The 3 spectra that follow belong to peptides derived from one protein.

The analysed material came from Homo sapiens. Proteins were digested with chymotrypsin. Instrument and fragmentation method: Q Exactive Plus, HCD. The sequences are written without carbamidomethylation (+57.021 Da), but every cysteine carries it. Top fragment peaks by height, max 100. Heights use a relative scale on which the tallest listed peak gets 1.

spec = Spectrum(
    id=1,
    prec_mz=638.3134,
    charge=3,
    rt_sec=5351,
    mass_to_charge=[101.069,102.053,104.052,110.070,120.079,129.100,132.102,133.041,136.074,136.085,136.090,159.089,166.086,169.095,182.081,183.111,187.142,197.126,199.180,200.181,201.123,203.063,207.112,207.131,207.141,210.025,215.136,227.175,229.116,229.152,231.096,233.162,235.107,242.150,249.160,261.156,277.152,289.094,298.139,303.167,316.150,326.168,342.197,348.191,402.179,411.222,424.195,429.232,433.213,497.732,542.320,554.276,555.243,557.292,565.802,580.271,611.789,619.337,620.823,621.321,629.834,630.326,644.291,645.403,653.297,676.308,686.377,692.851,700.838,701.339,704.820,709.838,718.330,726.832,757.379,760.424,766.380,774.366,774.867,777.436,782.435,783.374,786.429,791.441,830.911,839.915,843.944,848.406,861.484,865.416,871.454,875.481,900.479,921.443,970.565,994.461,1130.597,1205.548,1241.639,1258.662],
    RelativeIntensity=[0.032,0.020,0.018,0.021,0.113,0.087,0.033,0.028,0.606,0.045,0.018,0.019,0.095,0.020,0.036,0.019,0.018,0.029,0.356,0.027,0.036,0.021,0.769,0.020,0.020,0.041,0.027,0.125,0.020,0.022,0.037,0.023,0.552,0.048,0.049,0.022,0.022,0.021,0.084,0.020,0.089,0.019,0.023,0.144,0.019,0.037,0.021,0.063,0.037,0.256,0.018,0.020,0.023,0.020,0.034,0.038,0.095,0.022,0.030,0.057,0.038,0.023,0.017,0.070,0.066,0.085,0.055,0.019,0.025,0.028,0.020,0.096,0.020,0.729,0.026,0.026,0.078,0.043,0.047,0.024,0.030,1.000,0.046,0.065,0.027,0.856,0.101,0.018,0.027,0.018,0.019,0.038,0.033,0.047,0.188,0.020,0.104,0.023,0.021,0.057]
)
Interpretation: AYIITELDEREREEF
Probability: 99%
Annotated peaks:
y1	166.086
y4	580.271
y6	865.416
y6++	433.213
y7	994.461
y7++	497.732
y8++	555.243
y9++	611.789
y10++	676.308
y11++	726.832
y12++	783.374
y13++	839.915
y14++	921.443
b2	235.107
b3	348.191
y9-NH3	1205.548
y12-H2O++	774.366
y12-NH3++	774.867
y13-H2O++	830.911
a2	207.112
internal IT-CO	187.142
internal IT-H2O	197.126
internal II-CO	199.180
internal LD-CO	201.123
internal IT	215.136
internal II	227.175
internal LD	229.116
internal TE	231.096
internal YI-CO	249.160
internal YI	277.152
imm(E)	102.053
imm(F)	120.079
imm(Y)	136.074
internal II-CO 13C	200.181

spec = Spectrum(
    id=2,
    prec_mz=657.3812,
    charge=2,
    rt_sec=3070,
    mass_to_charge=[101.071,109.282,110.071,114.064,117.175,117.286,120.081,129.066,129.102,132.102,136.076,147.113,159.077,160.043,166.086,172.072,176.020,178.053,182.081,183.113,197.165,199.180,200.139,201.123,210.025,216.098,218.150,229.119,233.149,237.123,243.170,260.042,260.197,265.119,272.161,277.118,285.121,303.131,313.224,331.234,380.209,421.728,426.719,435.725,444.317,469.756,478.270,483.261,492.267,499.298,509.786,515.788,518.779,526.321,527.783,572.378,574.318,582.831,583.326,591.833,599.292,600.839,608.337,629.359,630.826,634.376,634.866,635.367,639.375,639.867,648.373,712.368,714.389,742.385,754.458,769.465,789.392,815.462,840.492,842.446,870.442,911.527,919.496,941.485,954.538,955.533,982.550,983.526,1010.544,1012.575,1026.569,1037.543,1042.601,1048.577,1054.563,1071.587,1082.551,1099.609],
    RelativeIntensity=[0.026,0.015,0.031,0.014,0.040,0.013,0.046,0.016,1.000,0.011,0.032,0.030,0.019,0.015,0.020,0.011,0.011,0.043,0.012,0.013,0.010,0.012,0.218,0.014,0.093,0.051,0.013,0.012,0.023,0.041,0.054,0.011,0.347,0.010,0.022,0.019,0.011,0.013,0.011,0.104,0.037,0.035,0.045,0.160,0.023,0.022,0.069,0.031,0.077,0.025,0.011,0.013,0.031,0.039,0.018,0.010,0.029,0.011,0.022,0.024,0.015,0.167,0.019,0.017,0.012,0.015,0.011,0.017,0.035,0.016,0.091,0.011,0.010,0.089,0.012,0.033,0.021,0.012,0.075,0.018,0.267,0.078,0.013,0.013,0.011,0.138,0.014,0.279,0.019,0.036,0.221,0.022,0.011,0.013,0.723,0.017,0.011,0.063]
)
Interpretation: TGLARGGEQLAKL
Probability: 99%
Annotated peaks:
y1	132.102
y2	260.197
y3	331.234
y4	444.317
y5	572.378
y8	815.462
y10	1042.601
b2	159.077
b3	272.161
b5	499.298
b8	742.385
b9	870.442
b9++	435.725
b10	983.526
b10++	492.267
b11	1054.563
b11++	527.783
b12++	591.833
y2-NH3	243.170
y3-H2O	313.224
y9-NH3	954.538
b9-H2O++	426.719
b10-H2O++	483.261
b11-NH3	1037.543
b11-H2O++	518.779
b12-H2O++	582.831
a8	714.389
a9	842.446
a10	955.533
a11	1026.569
prec-H2O++	648.373
internal AK	200.139
imm(Q)	101.071

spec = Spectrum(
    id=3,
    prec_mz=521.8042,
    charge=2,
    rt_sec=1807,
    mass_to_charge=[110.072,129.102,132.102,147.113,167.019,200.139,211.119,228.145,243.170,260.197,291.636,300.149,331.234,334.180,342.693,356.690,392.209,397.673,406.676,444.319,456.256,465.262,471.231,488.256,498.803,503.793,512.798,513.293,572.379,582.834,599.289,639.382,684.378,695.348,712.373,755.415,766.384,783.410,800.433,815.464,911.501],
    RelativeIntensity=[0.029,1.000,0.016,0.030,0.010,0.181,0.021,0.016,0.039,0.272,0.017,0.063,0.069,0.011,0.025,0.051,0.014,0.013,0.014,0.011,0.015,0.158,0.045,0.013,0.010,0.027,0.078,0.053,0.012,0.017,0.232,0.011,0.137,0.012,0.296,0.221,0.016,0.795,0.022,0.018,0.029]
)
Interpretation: ARGGEQLAKL
Probability: 99%
Annotated peaks:
y1	132.102
y2	260.197
y3	331.234
y4	444.319
y5	572.379
y8	815.464
b2	228.145
b5	471.231
b6	599.289
b6++	300.149
b7	712.373
b7++	356.690
b8	783.410
b8++	392.209
b9	911.501
b9++	456.256
y2-NH3	243.170
b2-NH3	211.119
b6-NH3++	291.636
b7-NH3	695.348
b8-NH3	766.384
a7	684.378
a8	755.415
prec-H2O++	512.798
prec-NH3++	513.293
internal AK	200.139

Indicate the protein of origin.
V-type proton ATPase subunit D (ATP6V1D, Q9Y5K8).

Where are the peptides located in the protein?
TGLARGGEQLAKL (122-134), ARGGEQLAKL (125-134), AYIITELDEREREEF (185-199).

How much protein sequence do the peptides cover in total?
Sequence coverage is 11% (28 of 247 residues).